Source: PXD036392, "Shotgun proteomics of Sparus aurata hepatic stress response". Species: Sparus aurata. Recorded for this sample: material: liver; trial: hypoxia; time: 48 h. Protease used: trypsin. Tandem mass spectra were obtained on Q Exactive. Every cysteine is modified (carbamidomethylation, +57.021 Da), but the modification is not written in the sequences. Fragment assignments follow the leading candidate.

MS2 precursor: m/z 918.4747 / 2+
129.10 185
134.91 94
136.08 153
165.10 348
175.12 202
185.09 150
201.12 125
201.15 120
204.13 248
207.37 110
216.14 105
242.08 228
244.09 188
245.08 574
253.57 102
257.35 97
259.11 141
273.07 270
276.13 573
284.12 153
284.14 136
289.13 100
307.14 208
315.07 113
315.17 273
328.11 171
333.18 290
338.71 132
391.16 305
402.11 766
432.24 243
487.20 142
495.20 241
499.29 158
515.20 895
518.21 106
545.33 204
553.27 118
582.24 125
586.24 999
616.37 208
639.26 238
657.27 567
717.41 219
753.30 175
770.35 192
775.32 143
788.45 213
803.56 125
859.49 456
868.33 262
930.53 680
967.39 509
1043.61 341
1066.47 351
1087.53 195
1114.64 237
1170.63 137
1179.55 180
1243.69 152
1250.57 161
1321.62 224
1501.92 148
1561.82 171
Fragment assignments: y2 204.13 | y3 333.18 | y4 432.24 | y5 545.33 | y6 616.37 | y7 717.41 | y8 788.45 | y9 859.49 | y10 930.53 | y11 1043.61 | y12 1114.64 | y13 1243.69 | b2 276.13 | b3 391.16 | y1-H2O 129.10 | y3-H2O 315.17 | b2-NH3 259.11 | b7-H2O 775.32
Best hit: FQDTTEALAAATALVEGK
Confidence in the match: high, 99%
Precursor error: +2.0 ppm | Matched intensity: 32% | Cleavages seen: 14 of 17 | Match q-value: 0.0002 | Order not shown by the fragments: F1-Q2, G17-K18